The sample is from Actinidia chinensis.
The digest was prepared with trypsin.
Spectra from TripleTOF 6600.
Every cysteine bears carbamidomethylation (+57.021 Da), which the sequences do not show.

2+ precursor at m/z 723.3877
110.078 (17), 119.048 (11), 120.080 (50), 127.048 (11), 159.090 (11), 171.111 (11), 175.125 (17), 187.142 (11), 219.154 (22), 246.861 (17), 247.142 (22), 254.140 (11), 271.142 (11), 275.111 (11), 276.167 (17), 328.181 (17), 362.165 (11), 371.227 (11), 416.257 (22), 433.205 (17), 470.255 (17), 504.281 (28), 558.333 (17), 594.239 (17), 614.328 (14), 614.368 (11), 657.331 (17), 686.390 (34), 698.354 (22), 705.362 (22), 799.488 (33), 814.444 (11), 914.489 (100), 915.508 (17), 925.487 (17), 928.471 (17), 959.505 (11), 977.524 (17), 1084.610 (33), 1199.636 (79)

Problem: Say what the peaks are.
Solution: {"416.26": "y3 +IQR", "558.33": "y5 +AA", "686.39": "y6 +Q", "799.49": "y7 +L", "914.49": "y8 +D", "1084.61": "y10 +GI", "1199.64": "y11 +D", "247.14": "b2 +VF", "362.17": "b3 +D", "171.11": "int GI", "433.21": "int FDGI", "470.26": "int IDLQ", "120.08": "imm(F)"}

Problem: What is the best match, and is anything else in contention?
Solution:
1. VFDGIDLQAAIQR - firm

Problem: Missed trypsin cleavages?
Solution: No missed sites.

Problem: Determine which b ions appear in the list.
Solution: b2 and b3.